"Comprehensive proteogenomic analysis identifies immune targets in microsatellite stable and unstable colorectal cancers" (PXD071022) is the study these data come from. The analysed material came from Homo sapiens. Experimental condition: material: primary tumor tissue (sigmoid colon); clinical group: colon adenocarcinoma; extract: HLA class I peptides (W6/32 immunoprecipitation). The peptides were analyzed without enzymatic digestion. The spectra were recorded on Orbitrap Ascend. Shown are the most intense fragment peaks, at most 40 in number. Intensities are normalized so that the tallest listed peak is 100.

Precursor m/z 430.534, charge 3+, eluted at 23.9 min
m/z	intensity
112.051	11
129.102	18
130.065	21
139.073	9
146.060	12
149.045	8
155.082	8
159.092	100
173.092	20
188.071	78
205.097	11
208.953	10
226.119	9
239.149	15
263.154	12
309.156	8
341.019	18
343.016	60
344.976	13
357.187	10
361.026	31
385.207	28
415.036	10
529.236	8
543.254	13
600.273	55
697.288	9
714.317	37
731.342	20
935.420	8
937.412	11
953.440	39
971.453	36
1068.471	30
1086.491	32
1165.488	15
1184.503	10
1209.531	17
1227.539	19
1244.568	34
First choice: AERQDNKENW - 99%
Modifications: none
Monoisotopic mass: 1288.5796 Da
Matched intensity: 40%
Backbone bonds with an ion: 5 of 9
Protein: Smoothelin (SMTN, P53814)
Species: Homo sapiens
Marked peaks: 159.092 immonium W; 173.092 a2; 205.097 y1; 357.187 b3; 529.236 internal ERQD; 543.254 b9++; 600.273 b5; 697.288 b6-NH3; 714.317 b6; 953.440 b8-H2O; 971.453 b8; 1068.471 b9-NH3